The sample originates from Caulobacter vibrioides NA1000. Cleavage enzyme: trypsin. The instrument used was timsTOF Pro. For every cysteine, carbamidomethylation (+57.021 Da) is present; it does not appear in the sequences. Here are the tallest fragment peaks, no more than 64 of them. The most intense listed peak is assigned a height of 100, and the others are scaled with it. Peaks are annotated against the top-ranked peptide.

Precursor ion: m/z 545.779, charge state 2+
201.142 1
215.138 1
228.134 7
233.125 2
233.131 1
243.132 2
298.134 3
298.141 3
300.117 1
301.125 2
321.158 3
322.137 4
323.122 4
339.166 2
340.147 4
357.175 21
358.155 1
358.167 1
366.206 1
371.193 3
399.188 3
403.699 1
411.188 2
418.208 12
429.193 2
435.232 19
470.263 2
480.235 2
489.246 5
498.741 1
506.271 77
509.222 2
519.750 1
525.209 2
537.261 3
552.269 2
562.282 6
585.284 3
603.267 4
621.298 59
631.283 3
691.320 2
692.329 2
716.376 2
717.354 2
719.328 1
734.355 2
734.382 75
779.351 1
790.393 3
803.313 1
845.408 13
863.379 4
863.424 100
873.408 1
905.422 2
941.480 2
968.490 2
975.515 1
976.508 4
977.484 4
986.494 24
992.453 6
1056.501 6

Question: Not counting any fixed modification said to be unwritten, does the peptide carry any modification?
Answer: No, none to report.

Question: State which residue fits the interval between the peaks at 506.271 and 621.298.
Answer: The gap equals 115.027 and corresponds to aspartate (D), which has a residue mass of 115.027.

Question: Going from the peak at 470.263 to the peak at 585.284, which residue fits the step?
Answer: Difference 115.021, in line with aspartate (D) (residue mass 115.027).

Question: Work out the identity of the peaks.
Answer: 435.23 is y3 +PYR, 506.27 is y4 +A, 621.30 is y5 +D, 734.38 is y6 +L, 863.42 is y7 +E, 976.51 is y8 +L, 228.13 is b2 +NL, 357.18 is b3 +E, 470.26 is b4 +L, 585.28 is b5 +D, 321.16 is y2-17, 418.21 is y3-17, 489.25 is y4-17, 716.38 is y6-18, 717.35 is y6-17, 845.41 is y7-18, 339.17 is b3-18, 340.15 is b3-17, 537.26 is p-17^2, 215.14 is LE-28 internal, 243.13 is LE internal

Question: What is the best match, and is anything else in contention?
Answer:
* NLELDAPYR: 99%

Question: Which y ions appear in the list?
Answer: y3, y4, y5, y6, y7 and y8.

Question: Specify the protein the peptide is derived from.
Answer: NADH-quinone oxidoreductase subunit I (nuoI, Q9A6Y4), residues 155 to 163.

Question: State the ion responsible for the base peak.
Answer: The annotation at m/z 863.424 is y7, which stands for the last 7 residues (ELDAPYR), charge 1+.